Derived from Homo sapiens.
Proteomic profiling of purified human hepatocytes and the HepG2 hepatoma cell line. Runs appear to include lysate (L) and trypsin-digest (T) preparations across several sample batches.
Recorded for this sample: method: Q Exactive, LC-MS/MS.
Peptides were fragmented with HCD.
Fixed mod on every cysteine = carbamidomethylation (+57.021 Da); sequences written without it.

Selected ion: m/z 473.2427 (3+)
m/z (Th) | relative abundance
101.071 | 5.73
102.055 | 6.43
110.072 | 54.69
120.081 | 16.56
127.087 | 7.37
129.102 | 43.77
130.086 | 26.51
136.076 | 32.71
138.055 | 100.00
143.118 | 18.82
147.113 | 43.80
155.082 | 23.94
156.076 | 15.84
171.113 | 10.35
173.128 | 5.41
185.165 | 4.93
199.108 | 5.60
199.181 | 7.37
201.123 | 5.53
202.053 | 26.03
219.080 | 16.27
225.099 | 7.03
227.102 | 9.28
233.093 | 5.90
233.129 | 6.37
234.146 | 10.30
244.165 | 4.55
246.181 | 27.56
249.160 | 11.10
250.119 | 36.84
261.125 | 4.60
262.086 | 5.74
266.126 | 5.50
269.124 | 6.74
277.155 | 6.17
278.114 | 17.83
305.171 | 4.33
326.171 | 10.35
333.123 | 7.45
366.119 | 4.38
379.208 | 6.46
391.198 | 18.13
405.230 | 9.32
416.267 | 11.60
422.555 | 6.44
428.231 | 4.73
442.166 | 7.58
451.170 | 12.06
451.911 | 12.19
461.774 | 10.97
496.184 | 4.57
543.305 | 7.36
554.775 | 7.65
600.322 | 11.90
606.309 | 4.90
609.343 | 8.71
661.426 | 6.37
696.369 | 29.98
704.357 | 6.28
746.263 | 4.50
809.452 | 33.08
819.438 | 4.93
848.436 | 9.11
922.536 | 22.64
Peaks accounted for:
* 102.055 = immonium E
* 110.072 = immonium H
* 129.102 = y1-H2O+
* 130.086 = y1-NH3+
* 136.076 = immonium Y
* 147.113 = y1+
* 155.082 = b2-CH4SO+
* 219.080 = b2+
* 246.181 = y2+
* 269.124 = b3-CH4SO+
* 305.171 = y5++
* 326.171 = int(PEV)
* 333.123 = b3+
* 391.198 = int(NYL)
* 405.230 = y7++
* 451.911 = parent-CH4SO+++
* 461.774 = y8++
* 496.184 = b4+
* 543.305 = y9++
* 600.322 = y10++
* 696.369 = y6+
* 809.452 = y7+
* 922.536 = y8+
Top candidate: AM(ox)NYLLSHPEVK (prob. 99%)
Formula: C63H100N16O19S
Matched intensity: 50%
Cleavages seen: 8 of 11
Protein's organism: Homo sapiens
Precursor neutral mass: 1416.706 Da
Residues the ladder does not order: A1-M2, H8-E10